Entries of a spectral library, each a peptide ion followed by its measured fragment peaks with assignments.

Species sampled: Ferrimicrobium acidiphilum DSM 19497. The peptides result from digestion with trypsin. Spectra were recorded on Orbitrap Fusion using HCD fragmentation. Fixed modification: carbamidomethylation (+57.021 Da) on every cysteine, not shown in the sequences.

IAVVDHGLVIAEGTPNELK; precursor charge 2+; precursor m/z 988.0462
185.1286 | 19% <b2>;
260.1973 | 16% <y2>;
284.1970 | 29% <b3>;
341.1452 | 34% <internal PNE>;
454.2256 | 13%;
498.2928 | 17% <b5>;
522.2705 | 19%;
600.3351 | 100% <y5>;
607.3546 | 20% <a6>;
635.3492 | 46% <b6>;
692.3696 | 28% <b7>;
701.3831 | 13% <y6>;
739.4055 | 40% <y14^2>;
758.4038 | 41% <y7>;
805.4588 | 69% <b8>;
846.4495 | 20% <y16^2>;
846.9503 | 25% <y16^2 isotope>;
858.4464 | 15% <b17^2>;
887.4471 | 31% <y8>;
895.9821 | 18% <y17^2>;
896.4871 | 27% <y17^2 isotope>;
904.5251 | 77% <b9>;
932.0072 | 19%;
958.4819 | 65% <y9>;
979.0443 | 38% <precursor-H2O^2>;
979.5422 | 73% <precursor-NH3^2>;
1017.6108 | 62% <b10>;
1071.5674 | 68% <y10>;
1088.6451 | 35% <b11>;
1170.6366 | 59% <y11>;
1217.6838 | 31% <b12>;
1274.6997 | 17% <b13>;
1283.7142 | 24% <y12>;
1340.7427 | 74% <y13>;
1357.7489 | 35% <b14-H2O>;
1375.7527 | 63% <b14>;
1477.8024 | 31% <y14>;
1592.8265 | 38% <y15>;
1715.8894 | 22% <b17>;
1716.9177 | 14%
Match confidence: high

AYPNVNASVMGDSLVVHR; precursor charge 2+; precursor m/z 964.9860
155.4879 | 11%;
173.4030 | 35%;
226.1166 | 17%;
251.1141 | 15%;
299.1699 | 16%;
311.1713 | 20% <internal PNV>;
312.1805 | 14% <y2>;
547.2635 | 31%;
598.6150 | 14%;
637.3588 | 15%;
690.3516 | 34%;
710.4260 | 20% <y6>;
726.3694 | 21%;
769.3838 | 15%;
839.4399 | 32%;
847.9394 | 100% <y16^2>;
874.9475 | 39%;
882.4845 | 37% <y8>;
883.4650 | 23%;
1013.5199 | 53% <y9>;
1066.4733 | 21%;
1083.5483 | 54%;
1084.5298 | 19%;
1112.5945 | 27% <y10>;
1156.5508 | 19%;
1199.6208 | 46% <y11>;
1200.6093 | 26%;
1270.6536 | 38% <y12>;
1308.6681 | 18%;
1349.6588 | 17%;
1384.7054 | 57% <y13>
Match confidence: high

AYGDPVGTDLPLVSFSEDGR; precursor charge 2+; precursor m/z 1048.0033
169.1333 | 8% <internal PV-CO>;
173.3989 | 42%;
197.1280 | 5% <internal PV>;
207.1126 | 9% <a2>;
232.1402 | 12% <y2>;
235.1073 | 9% <b2>;
336.1212 | 8% <internal YGD>;
347.1671 | 4% <y3>;
407.1553 | 11% <b4>;
470.2207 | 9% <internal PVGTD>;
563.2393 | 4% <y5>;
583.3079 | 6% <internal PVGTDL>;
603.2736 | 11% <b6>;
710.3111 | 9% <y6>;
797.3441 | 39% <y7>;
835.9242 | 4% <y16-H2O^2>;
836.4147 | 6% <y16-NH3^2>;
844.9291 | 25% <y16^2>;
876.3801 | 7% <b9>;
896.4111 | 12% <y8>;
971.4430 | 8% <b10-H2O>;
989.4554 | 14% <b10>;
1009.5007 | 6% <y9>;
1106.5464 | 100% <y10>;
1219.6272 | 22% <y11>;
1334.6536 | 26% <y12>;
1435.6914 | 18% <y13>;
1436.7125 | 9%;
1492.7283 | 64% <y14>;
1591.8191 | 7% <y15>;
1592.7948 | 7%;
1688.8397 | 21% <y16>;
1690.8186 | 6%
Match confidence: high